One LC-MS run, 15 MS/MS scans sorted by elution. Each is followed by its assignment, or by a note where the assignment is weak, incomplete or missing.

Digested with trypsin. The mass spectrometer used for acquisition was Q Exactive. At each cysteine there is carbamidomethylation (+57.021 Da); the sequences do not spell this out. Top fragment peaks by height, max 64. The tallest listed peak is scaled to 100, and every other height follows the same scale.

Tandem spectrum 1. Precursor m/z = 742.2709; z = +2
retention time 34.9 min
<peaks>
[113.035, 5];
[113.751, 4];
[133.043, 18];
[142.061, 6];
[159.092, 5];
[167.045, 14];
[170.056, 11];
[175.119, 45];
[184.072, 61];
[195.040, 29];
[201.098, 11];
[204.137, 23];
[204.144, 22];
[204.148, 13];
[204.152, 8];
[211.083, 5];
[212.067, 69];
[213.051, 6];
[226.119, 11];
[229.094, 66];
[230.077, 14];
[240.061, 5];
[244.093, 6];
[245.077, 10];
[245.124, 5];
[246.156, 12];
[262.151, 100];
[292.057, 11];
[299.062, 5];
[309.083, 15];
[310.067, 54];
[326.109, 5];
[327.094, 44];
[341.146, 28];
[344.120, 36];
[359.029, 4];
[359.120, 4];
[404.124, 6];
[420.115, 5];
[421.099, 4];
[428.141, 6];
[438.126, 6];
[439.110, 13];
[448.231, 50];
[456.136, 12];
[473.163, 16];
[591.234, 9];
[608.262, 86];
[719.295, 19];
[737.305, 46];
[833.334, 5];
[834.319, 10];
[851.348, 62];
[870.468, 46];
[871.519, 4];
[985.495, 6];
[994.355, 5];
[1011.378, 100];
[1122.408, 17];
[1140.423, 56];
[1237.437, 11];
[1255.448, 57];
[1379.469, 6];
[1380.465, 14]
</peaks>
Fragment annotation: no ion series assigned
Top hit: none found
Observed mass: 1482.527 Da

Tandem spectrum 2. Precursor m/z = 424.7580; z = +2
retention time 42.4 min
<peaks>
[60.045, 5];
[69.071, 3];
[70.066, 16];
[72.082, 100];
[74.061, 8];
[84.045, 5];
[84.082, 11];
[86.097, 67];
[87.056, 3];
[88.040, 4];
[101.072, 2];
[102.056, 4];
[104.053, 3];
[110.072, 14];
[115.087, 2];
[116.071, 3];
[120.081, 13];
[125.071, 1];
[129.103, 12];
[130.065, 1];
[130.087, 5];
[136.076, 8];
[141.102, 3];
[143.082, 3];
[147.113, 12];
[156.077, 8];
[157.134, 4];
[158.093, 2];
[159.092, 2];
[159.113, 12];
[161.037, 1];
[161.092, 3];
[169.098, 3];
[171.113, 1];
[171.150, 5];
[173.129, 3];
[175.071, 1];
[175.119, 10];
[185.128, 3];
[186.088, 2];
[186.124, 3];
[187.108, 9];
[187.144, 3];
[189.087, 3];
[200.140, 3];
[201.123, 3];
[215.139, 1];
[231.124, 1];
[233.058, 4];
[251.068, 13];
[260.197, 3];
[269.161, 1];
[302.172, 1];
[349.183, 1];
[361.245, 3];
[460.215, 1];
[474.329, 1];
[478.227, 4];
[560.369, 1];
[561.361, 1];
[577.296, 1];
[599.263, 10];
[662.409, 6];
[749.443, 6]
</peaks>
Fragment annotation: 147.113 (y1), 260.197 (y2), 361.245 (y3), 474.329 (y4), 561.361 (y5), 662.409 (y6), 749.443 (y7), 187.108 (b2), 129.103 (y1-H2O), 130.087 (y1-NH3), 169.098 (b2-H2O), 159.113 (a2), 161.092 (internal-ST-CO), 173.129 (internal-SL-CO), 187.144 (internal-LT-CO), 189.087 (internal-ST), 201.123 (internal-SL), 215.139 (internal-LT), 302.172 (internal-TSL), 60.045 (immonium S), 72.082 (immonium V), 74.061 (immonium T), 84.082 (immonium K-NH3), 86.097 (immonium L/I)
Top hit: VSTSLTIK, 98%
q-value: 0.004 | Observed mass: 847.501 Da | Residues the ladder does not order: none

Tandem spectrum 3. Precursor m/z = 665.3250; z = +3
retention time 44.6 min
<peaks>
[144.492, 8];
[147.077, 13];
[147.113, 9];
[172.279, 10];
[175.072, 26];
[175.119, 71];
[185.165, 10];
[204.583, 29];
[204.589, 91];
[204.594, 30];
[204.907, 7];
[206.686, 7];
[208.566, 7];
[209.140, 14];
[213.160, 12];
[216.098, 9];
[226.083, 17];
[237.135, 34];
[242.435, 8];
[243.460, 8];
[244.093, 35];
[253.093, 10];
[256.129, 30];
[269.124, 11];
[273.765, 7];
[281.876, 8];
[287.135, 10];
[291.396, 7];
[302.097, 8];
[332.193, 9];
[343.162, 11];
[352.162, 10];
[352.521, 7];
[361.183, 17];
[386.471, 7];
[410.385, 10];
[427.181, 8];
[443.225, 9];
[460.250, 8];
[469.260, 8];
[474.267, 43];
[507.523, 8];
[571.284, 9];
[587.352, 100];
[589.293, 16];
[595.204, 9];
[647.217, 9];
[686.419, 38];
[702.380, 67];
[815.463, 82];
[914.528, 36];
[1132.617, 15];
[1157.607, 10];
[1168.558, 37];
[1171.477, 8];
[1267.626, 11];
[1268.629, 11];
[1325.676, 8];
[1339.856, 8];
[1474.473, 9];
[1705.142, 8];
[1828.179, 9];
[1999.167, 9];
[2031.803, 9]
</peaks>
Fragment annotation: 175.119 (y1), 361.183 (y3), 474.267 (y4), 587.352 (y5), 686.419 (y6), 1168.558 (y10), 1267.626 (y11), 175.072 (b2), 1171.477 (b11), 256.129 (b3-H2O), 343.162 (b4-H2O), 147.077 (a2), 352.162 (internal-HVD), 1268.629 (y11 isotope)
Top hit: SSVSTQHVDDDHVILADR, 99%
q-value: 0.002 | Observed mass: 1992.953 Da | Residues the ladder does not order: V3-H7, A16-D17

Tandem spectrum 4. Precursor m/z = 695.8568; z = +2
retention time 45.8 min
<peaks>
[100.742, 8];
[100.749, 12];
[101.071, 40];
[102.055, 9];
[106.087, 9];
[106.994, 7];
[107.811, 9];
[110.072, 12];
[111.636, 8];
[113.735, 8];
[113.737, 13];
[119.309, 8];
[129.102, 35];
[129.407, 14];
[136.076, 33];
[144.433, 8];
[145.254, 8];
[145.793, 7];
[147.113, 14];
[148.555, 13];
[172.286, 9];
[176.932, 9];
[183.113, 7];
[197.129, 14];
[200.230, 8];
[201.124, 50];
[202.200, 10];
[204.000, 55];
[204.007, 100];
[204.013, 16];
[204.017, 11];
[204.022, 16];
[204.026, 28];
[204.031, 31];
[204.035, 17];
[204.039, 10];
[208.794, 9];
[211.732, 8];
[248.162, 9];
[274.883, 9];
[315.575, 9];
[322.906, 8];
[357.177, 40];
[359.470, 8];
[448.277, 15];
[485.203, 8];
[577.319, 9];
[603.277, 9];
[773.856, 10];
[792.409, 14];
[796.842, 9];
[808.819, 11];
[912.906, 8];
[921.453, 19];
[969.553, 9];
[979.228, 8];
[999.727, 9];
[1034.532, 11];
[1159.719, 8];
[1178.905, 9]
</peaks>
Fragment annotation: 147.113 (y1), 448.277 (y4), 577.319 (y5), 792.409 (y7), 921.453 (y8), 1034.532 (y9), 357.177 (b3), 129.102 (y1-H2O), 201.124 (a2), 101.071 (immonium Q), 102.055 (immonium E)
Top hit: LDQIESQETSLK, 95%
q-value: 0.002 | Observed mass: 1389.699 Da | Residues the ladder does not order: L1-Q3, S6-Q7, T9-L11

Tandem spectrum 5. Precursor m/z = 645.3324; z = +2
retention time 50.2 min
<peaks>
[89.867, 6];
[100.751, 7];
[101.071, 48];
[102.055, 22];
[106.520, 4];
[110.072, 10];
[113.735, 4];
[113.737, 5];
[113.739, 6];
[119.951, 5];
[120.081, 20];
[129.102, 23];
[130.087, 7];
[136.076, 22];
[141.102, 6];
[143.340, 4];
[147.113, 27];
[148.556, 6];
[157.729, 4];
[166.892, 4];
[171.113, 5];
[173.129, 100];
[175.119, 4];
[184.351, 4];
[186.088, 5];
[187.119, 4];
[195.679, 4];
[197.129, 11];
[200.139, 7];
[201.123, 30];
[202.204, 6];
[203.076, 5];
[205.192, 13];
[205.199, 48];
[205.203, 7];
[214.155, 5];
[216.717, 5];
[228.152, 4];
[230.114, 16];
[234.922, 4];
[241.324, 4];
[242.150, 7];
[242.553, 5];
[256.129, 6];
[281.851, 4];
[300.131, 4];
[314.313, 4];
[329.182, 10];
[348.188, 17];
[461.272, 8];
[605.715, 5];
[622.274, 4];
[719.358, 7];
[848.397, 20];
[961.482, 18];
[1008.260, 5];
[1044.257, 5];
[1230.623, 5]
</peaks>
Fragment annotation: 147.113 (y1), 348.188 (y3), 461.272 (y4), 719.358 (y6), 848.397 (y7), 961.482 (y8), 201.123 (b2), 329.182 (b3), 129.102 (y1-H2O), 130.087 (y1-NH3), 173.129 (a2), 101.071 (immonium Q), 102.055 (immonium E)
Top hit: TVQLEEEINSK, 95%
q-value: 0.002 | Observed mass: 1288.650 Da | Residues the ladder does not order: T1-V2, N9-S10

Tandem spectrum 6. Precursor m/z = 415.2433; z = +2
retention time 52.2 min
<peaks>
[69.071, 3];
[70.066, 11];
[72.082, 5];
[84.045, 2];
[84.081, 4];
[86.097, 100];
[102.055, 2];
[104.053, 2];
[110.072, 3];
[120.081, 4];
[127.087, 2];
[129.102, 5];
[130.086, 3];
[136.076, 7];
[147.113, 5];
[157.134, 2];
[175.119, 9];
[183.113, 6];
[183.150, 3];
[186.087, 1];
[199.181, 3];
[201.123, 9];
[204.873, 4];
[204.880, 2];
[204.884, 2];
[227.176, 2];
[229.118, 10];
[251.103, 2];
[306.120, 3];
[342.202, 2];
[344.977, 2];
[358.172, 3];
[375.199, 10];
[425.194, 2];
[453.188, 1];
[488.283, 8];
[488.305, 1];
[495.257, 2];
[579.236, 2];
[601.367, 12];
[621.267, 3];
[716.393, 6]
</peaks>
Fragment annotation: 175.119 (y1), 375.199 (y3), 488.283 (y4), 601.367 (y5), 716.393 (y6), 229.118 (b2), 342.202 (b3), 358.172 (y3-NH3), 201.123 (a2), 199.181 (internal-LI-CO), 227.176 (internal-LI), 84.045 (immonium E-H2O), 86.097 (immonium L/I), 102.055 (immonium E)
Top hit: IDLIAER, 80%
Observed mass: 828.472 Da

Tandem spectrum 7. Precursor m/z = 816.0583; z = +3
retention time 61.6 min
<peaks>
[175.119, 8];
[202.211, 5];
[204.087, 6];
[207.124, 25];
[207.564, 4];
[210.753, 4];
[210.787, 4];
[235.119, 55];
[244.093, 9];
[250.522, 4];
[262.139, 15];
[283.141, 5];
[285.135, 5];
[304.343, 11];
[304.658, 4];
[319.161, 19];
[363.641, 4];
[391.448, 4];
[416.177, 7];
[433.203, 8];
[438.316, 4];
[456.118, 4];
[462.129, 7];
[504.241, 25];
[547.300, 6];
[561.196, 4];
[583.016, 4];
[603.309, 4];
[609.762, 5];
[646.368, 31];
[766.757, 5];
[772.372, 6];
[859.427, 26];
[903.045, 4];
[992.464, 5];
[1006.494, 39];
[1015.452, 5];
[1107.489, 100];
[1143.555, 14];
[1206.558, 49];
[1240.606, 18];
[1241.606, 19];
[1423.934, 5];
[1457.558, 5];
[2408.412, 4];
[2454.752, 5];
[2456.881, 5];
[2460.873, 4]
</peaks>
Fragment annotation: no ion series assigned
Top hit: no confident match
Observed mass: 2445.153 Da

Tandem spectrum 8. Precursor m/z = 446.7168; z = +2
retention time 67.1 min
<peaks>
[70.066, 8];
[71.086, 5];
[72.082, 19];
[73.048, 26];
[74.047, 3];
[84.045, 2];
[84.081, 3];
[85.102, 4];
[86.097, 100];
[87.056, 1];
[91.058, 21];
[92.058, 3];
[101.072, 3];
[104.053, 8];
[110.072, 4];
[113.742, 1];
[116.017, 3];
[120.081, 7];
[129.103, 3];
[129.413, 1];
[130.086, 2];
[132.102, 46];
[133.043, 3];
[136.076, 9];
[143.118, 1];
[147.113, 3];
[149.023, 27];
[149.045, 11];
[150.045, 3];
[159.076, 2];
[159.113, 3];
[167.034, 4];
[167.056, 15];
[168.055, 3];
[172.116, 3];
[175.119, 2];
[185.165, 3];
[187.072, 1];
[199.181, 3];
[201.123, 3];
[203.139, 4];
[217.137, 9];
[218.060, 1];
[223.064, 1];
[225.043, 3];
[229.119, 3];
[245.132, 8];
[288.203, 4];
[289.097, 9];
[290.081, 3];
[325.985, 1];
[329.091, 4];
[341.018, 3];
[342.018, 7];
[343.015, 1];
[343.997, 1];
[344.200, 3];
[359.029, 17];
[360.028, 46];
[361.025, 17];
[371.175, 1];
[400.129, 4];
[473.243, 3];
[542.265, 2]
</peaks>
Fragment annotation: 132.102 (y1), 203.139 (y2), 245.132 (b2), 344.200 (b3), 473.243 (b4), 217.137 (a2), 289.097 (internal-CGA), 72.082 (immonium V), 84.045 (immonium E-H2O), 86.097 (immonium L/I), 104.053 (immonium M), 133.043 (immonium C(cam))
Top hit: MLVECGAL, 55%
Observed mass: 891.419 Da

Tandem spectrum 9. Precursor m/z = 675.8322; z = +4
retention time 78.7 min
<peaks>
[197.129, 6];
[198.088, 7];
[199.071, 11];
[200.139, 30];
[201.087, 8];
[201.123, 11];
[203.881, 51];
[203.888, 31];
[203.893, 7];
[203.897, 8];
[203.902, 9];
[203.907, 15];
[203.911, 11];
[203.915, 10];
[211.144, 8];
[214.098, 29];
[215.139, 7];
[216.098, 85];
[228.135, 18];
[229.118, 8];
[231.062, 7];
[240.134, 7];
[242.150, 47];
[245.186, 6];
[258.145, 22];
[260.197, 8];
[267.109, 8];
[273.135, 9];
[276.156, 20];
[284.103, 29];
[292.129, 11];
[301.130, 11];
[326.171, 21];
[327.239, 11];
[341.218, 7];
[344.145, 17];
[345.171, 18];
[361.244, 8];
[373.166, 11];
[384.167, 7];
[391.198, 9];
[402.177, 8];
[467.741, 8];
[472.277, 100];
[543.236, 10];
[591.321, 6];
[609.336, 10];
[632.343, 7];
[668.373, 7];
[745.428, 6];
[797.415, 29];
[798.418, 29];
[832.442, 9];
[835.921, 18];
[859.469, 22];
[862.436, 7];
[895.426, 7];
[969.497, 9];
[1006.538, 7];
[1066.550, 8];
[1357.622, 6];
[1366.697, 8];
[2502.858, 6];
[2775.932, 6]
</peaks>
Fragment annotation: 276.156 (y2), 472.277 (y4), 609.336 (y5), 1066.550 (y9), 1366.697 (y12), 216.098 (b2), 402.177 (b3), 258.145 (y2-H2O), 591.321 (y5-H2O), 198.088 (b2-H2O), 199.071 (b2-NH3), 384.167 (b3-H2O), 326.171 (internal-PVE), 391.198 (internal-NLY)
Top hit: TNWWNLYQLDGDKETNLHPVEK, 90%
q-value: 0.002 | Observed mass: 2699.300 Da | Residues the ladder does not order: T1-N2, W4-D10, G11-K13, E14-L17, P19-V20, E21-K22

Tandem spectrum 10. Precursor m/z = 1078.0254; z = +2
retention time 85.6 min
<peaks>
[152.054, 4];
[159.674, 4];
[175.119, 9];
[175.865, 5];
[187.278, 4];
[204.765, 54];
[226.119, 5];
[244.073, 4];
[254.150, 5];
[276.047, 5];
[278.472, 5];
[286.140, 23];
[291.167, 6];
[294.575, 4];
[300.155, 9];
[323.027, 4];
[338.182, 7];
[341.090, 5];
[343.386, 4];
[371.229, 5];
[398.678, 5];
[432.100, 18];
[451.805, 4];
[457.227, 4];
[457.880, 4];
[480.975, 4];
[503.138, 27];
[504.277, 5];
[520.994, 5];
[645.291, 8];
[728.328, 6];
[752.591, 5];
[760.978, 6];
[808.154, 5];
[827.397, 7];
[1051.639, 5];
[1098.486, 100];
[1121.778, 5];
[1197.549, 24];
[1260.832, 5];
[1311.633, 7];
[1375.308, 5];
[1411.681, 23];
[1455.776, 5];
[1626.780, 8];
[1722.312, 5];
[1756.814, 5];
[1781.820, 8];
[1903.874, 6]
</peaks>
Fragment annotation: 175.119 (y1), 338.182 (y2), 1098.486 (y9), 1197.549 (y10), 1411.681 (y12), 1756.814 (y15), 286.140 (b3), 645.291 (b6), 827.397 (b8-H2O), 300.155 (internal-GEI)
Top hit: VGEIMDVTLVPYGNAEEYR, 90%
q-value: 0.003 | Observed mass: 2154.036 Da | Residues the ladder does not order: V1-E3, M5-D6, T8-L9, P11-E17

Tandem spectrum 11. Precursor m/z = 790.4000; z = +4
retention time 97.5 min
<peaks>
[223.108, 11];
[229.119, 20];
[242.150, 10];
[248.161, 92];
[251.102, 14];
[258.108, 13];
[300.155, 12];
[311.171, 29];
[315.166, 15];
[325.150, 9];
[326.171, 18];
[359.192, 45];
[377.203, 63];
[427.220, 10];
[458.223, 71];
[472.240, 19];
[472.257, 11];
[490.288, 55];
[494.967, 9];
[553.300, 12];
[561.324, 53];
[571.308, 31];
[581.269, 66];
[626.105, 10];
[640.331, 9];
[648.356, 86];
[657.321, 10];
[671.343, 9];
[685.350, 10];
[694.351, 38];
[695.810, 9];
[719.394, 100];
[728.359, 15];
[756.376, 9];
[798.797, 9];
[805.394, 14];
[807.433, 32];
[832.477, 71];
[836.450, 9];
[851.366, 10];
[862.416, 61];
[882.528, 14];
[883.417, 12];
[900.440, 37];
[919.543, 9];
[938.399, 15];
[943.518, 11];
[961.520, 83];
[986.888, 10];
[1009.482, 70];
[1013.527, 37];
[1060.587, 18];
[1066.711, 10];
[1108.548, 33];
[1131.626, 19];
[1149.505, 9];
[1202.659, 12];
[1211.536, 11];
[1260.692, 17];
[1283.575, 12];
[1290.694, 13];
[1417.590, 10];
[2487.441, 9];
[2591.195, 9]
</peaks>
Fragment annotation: 248.161 (y2), 377.203 (y3), 490.288 (y4), 561.324 (y5), 648.356 (y6), 719.394 (y7), 832.477 (y8), 961.520 (y9), 1060.587 (y10), 1131.626 (y11), 1202.659 (y12), 458.223 (b4), 571.308 (b5), 900.440 (b8), 1013.527 (b9), 359.192 (y3-H2O), 943.518 (y9-H2O), 472.257 (y9-H2O^2), 311.171 (b3-H2O), 553.300 (b5-H2O), 640.331 (b6-H2O), 883.417 (b8-NH3), 223.108 (internal-SY-CO), 229.119 (internal-VE), 242.150 (internal-QI), 251.102 (internal-SY), 258.108 (internal-QE), 300.155 (internal-AVE), 315.166 (internal-ISN), 472.240 (internal-TQEI)
Top hit: VTQEISNQISYSTTTSESAAVEIASAIETK, 90%
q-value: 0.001 | Observed mass: 3157.571 Da | Residues the ladder does not order: V1-E4, S6-Q8, S10-S18, T29-K30

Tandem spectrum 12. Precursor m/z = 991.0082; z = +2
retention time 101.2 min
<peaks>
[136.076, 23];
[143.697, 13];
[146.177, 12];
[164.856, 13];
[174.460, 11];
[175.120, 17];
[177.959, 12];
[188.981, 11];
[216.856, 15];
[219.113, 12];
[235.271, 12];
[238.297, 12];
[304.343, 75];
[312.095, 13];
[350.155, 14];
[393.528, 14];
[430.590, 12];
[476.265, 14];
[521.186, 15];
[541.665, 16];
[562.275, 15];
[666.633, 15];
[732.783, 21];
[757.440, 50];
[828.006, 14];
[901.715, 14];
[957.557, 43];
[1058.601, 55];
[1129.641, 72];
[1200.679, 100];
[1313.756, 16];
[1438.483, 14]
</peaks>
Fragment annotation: 175.120 (y1), 476.265 (y4), 757.440 (y7), 957.557 (y9), 1058.601 (y10), 1129.641 (y11), 1200.679 (y12), 1313.756 (y13), 219.113 (b2), 350.155 (b3)
Top hit: FAMCSALAATSLPALVMAR, 99%
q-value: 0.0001 | Observed mass: 1980.002 Da | Residues the ladder does not order: F1-A2, C4-A6, S11-L12, P13-L15, V16-A18

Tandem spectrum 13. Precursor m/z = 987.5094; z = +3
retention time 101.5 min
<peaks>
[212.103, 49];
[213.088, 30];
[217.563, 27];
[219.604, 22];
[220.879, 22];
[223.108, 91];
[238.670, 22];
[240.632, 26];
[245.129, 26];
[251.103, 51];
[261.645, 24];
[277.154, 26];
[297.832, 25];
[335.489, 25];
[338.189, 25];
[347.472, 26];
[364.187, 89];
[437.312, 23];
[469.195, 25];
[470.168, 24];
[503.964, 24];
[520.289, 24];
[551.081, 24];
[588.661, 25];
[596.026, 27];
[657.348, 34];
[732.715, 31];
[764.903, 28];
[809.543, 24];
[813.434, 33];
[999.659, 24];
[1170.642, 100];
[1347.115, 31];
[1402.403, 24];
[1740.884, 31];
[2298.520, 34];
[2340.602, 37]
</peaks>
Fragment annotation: 520.289 (y4), 657.348 (y5), 813.434 (y7), 1170.642 (y10), 764.903 (y13^2), 1740.884 (y15), 251.103 (b2), 364.187 (b3), 223.108 (a2)
Top hit: SYLVNGNIYPVPDPNFPFLGVHFTPR, 90%
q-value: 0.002 | Observed mass: 2959.506 Da | Residues the ladder does not order: S1-Y2, V4-V11, P12-D13, P14-F16, P17-L19, G20-V21, F23-R26

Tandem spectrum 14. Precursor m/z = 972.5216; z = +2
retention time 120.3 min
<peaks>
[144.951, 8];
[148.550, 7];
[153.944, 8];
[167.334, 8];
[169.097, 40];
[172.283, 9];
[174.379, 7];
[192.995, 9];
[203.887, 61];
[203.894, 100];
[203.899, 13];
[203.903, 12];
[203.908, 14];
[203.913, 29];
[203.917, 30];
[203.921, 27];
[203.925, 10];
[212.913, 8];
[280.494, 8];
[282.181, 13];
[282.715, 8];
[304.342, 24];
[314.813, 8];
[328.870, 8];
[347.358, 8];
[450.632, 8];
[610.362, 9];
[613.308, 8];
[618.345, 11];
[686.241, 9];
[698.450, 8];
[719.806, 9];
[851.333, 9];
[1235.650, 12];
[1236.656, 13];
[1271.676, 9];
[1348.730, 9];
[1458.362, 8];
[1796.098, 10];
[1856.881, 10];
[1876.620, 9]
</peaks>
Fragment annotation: no ion series assigned
Top hit: no confident match
Observed mass: 1943.029 Da

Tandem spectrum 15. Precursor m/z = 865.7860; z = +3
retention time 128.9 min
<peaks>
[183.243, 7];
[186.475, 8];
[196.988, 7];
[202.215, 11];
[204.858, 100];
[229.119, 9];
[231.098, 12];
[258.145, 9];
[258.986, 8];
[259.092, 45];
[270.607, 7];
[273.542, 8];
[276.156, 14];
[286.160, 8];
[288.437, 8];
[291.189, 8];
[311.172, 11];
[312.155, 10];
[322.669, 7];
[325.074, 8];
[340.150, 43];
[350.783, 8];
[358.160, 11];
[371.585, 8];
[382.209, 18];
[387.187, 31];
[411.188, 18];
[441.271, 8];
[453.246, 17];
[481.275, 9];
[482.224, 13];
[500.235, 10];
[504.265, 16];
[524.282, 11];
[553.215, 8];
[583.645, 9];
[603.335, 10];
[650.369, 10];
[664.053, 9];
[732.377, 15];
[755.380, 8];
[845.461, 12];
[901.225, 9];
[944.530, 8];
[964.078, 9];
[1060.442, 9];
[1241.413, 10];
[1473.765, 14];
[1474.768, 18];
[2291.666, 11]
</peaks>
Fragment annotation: no ion series assigned
Top hit: none found
Observed mass: 2594.336 Da